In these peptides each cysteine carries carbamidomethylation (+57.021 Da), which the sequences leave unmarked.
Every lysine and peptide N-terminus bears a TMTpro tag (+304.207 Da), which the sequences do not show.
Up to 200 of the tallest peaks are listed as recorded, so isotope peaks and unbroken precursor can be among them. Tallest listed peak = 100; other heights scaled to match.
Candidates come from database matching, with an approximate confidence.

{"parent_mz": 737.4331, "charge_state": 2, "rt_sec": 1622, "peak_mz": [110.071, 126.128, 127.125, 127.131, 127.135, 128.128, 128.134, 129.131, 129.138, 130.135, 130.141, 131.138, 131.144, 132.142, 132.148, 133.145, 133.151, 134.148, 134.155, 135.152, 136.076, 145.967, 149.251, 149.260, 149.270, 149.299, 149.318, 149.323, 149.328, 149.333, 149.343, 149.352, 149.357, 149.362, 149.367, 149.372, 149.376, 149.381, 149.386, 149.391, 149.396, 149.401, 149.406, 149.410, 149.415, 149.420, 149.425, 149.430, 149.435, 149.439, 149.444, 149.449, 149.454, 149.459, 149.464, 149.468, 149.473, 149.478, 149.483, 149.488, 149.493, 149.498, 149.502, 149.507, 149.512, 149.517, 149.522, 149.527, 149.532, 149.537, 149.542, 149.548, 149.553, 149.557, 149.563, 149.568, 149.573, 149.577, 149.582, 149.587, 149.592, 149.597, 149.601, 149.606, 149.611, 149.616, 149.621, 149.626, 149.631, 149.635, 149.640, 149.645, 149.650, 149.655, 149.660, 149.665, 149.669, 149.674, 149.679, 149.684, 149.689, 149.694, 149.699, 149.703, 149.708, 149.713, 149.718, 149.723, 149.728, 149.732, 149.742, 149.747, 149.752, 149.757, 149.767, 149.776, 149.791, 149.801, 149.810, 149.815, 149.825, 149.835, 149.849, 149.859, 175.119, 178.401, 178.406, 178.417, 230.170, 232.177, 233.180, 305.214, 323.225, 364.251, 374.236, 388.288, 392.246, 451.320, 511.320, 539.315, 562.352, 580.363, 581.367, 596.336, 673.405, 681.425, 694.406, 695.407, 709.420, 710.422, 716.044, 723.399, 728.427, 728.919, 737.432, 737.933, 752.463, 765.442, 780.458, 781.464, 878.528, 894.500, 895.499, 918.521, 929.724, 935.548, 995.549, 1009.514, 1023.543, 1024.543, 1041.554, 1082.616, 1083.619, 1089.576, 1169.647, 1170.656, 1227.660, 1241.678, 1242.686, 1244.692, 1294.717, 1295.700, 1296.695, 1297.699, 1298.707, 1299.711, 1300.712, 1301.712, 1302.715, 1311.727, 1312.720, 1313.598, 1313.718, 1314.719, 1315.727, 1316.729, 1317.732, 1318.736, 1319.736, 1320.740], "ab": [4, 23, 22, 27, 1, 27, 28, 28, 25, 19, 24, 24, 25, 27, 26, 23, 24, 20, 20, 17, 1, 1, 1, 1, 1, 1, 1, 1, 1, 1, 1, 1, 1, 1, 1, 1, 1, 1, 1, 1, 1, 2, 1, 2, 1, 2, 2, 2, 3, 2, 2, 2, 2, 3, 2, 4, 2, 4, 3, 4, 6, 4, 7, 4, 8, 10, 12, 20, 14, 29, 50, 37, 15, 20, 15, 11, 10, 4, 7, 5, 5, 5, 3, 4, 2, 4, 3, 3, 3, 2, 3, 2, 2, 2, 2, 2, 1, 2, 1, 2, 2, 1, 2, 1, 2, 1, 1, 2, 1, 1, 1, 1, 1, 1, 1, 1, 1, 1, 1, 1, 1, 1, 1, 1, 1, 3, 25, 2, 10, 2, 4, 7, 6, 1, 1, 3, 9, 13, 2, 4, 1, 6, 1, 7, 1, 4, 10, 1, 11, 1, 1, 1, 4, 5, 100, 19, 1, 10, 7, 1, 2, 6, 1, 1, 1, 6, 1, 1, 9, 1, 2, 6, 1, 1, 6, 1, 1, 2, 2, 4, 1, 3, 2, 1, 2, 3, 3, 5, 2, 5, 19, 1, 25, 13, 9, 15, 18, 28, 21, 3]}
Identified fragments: 451.32 -> y1, 580.36 -> y2, 694.41 -> y3, 765.44 -> y4, 878.53 -> y5, 935.55 -> y6, 1082.62 -> y7, 392.25 -> b1, 539.32 -> b2, 596.34 -> b3, 709.42 -> b4, 780.46 -> b5, 894.50 -> b6, 1023.54 -> b7, 562.35 -> y2-H2O, 918.52 -> y6-NH3, 364.25 -> a1, 511.32 -> a2, 681.43 -> a4, 752.46 -> a5, 995.55 -> a7, 728.43 -> parent-H2O++, 728.92 -> parent-NH3++, 737.43 -> parent++, 305.21 -> intact tag, 126.13 -> tag reporter, 127.13 -> tag reporter, 127.13 -> tag reporter, 127.14 -> tag reporter, 128.13 -> tag reporter, 128.13 -> tag reporter, 129.13 -> tag reporter, 129.14 -> tag reporter, 130.14 -> tag reporter, 130.14 -> tag reporter, 131.14 -> tag reporter, 131.14 -> tag reporter, 132.14 -> tag reporter, 132.15 -> tag reporter, 133.15 -> tag reporter, 133.15 -> tag reporter, 134.15 -> tag reporter, 134.16 -> tag reporter, 135.15 -> tag reporter, 581.37 -> y2 isotope, 695.41 -> y3 isotope, 710.42 -> b4 isotope, 737.93 -> parent++ isotope, 781.46 -> b5 isotope, 895.50 -> b6 isotope, 1024.54 -> b7 isotope, 1083.62 -> y7 isotope
Peptide call: SFGLANEK
Assignment confidence: almost certain
Close rivals: none
Elemental formula: C54[13C]14H110N12[15N]4O19
Monoisotopic mass: 1472.8484 Da
Precursor error: +2.2 ppm
Explained intensity: 50%
Bond coverage: 7 of 7
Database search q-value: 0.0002
Taxon: Homo sapiens
Precursor neutral mass: 1472.852 Da
Order not shown by the fragments: none

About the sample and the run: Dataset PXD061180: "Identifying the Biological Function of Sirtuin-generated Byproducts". Organism of origin: Homo sapiens. Conditions of this sample: strain: HCT116; material: cell lysate; extract: soluble fraction after 48-58 °C heat gradient; multiplexed treatments: water control, O-acetyl-ADP-ribose, ADP-ribose, nicotinamide, NAD, AMP (1 mM each). Protease: trypsin. Instrument: Orbitrap Fusion Lumos; fragmentation: HCD.